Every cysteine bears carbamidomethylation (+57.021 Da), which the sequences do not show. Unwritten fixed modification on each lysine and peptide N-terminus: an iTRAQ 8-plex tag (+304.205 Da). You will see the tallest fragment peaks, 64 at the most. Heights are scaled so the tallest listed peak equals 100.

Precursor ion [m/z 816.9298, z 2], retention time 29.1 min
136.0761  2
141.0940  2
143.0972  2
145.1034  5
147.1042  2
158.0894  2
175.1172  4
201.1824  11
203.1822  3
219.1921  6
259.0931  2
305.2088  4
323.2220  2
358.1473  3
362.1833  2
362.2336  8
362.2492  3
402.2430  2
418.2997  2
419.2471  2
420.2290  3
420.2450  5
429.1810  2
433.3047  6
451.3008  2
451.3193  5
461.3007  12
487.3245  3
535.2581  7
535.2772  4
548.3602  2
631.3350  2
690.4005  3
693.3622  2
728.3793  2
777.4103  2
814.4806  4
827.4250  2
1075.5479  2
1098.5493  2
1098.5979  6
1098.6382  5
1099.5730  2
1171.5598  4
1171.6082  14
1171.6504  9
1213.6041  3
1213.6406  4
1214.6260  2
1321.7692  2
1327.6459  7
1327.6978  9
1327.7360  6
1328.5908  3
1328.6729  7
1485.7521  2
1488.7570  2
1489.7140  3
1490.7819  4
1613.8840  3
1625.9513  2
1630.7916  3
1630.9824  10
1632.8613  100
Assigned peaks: 175.1172 [y1 +R] | 728.3793 [y6] | 827.4250 [y7 +V] | 1098.5979 [y10 +GTL] | 1213.6041 [y11 +D] | 420.2450 [b1 +D] | 535.2581 [b2 +D] | 158.0894 [y1-17] | 362.1833 [y3-17] | 136.0761 [immonium Y] | 305.2088 [cleaved tag]
Rank 1: DDGTLVSYVGFR
Reliability: fairly confident
PTMs: only the fixed ones; Calculated monoisotopic mass: 1631.8462 Da; Precursor mass error: -0.7 ppm; Matched intensity: 11%; Cleavages seen: 5 of 11; Protein: Glutamate dehydrogenase (Ahy_B01g053515, A0A445ARZ8); Protein's organism: Arachis hypogaea; Neutral mass: 1631.845 Da; Residues the ladder does not order: G3-L5, S7-F11

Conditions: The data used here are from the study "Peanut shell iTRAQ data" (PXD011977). The sample comes from Arachis hypogaea. Sample details: run type: fraction series; material: shell; extract: high-pH reversed-phase peptide fraction; itraq channels: mixed treatment conditions. Proteins were cut into peptides with trypsin. Instrument | TripleTOF 5600.